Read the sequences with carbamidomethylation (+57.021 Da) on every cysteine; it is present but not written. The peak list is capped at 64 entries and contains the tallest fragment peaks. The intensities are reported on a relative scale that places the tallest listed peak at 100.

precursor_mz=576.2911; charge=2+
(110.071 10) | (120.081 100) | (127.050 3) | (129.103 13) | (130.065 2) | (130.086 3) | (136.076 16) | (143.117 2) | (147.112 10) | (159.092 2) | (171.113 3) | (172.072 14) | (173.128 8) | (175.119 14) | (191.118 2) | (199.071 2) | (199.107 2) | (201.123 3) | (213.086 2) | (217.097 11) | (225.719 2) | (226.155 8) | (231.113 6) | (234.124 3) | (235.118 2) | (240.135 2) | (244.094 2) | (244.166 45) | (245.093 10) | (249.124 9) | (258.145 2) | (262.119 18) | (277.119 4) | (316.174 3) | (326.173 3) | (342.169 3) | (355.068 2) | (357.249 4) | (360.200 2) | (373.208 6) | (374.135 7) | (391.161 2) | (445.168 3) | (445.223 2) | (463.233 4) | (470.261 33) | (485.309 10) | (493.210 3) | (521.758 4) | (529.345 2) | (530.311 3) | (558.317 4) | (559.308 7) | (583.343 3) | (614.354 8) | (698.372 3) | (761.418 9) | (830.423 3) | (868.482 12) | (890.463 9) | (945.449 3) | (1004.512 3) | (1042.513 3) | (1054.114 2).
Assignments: 147.11 -> y1 +K, 244.17 -> y2 +P, 357.25 -> y3 +L, 485.31 -> y5 +GA, 614.35 -> y6 +E, 761.42 -> y7 +F, 890.46 -> y8 +E, 1004.51 -> y9 +N, 262.12 -> b2 +FN, 391.16 -> b3 +E, 129.10 -> y1-H2O, 130.09 -> y1-NH3, 226.16 -> y2-H2O, 245.09 -> b2-NH3, 374.14 -> b3-NH3, 234.12 -> a2, 244.09 -> NE internal, 249.12 -> EF-CO internal, 277.12 -> EF internal, 120.08 -> imm(F)
Likeliest peptide: FNEFEGALPK - near certain
Modified residues: none
Calculated mass: 1150.5659 Da
Cleavages seen: 8 of 9
Protein: Cell wall hydroxyproline-rich glycoprotein (A0A3Q7H2P5)
Position in protein: 198-207
Observed mass: 1150.568 Da
Likely also present: GNLGIDLPPEK (2+), giving 172.07 -> b2, 373.21 -> y3, 470.26 -> y4, 583.34 -> y5, 698.37 -> y6, 868.48 -> y8

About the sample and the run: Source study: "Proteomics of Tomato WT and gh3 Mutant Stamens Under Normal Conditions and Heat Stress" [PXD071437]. The material is from Solanum lycopersicum. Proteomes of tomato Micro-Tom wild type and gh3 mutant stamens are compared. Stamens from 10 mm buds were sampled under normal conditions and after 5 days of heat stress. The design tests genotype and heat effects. Experimental condition: strain: Micro-Tom; material: stamens from 10 mm floral buds. The digesting enzyme was trypsin. Acquisition was done on Q Exactive.